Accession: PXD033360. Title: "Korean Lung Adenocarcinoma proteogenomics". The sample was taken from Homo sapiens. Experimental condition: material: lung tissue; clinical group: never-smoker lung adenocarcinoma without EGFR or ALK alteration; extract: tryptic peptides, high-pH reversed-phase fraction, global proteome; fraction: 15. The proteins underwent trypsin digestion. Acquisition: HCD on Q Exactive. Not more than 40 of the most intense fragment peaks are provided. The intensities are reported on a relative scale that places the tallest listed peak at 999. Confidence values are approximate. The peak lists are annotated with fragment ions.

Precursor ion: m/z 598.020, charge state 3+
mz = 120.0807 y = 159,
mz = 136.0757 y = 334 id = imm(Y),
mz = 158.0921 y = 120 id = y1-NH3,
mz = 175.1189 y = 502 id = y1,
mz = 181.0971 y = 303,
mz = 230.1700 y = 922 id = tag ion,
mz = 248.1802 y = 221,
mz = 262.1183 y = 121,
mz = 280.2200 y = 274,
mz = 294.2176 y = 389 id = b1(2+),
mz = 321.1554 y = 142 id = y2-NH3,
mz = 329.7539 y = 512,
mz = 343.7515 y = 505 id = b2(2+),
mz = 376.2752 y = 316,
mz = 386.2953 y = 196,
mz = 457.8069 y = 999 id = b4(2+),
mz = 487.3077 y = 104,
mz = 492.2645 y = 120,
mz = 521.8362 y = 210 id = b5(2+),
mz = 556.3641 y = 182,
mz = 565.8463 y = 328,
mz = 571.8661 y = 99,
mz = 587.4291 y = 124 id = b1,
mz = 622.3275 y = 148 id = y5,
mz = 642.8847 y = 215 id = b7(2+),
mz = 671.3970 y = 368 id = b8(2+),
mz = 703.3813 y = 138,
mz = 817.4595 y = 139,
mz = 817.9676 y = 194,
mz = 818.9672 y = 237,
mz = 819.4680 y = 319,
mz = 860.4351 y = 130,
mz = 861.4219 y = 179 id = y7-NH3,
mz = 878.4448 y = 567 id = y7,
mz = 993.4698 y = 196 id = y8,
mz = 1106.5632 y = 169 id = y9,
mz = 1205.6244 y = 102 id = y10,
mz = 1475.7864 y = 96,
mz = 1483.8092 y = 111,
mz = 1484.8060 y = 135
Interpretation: [TMT6plex]-K[TMT6plex]VIDQQNGLYR (confidence 99%)
Modifications: a TMT 6/10/11-plex tag on the N-terminus and a TMT 6/10/11-plex tag on K1
Molecular formula: C74[13C]8H136N20[15N]2O22
Theoretical neutral mass: 1791.0409 Da
Bonds covered: 9 of 10
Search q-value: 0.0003
Source protein: Replication protein A 70 kDa DNA-binding subunit (RPA1, P27694)
Neutral mass: 1791.038 Da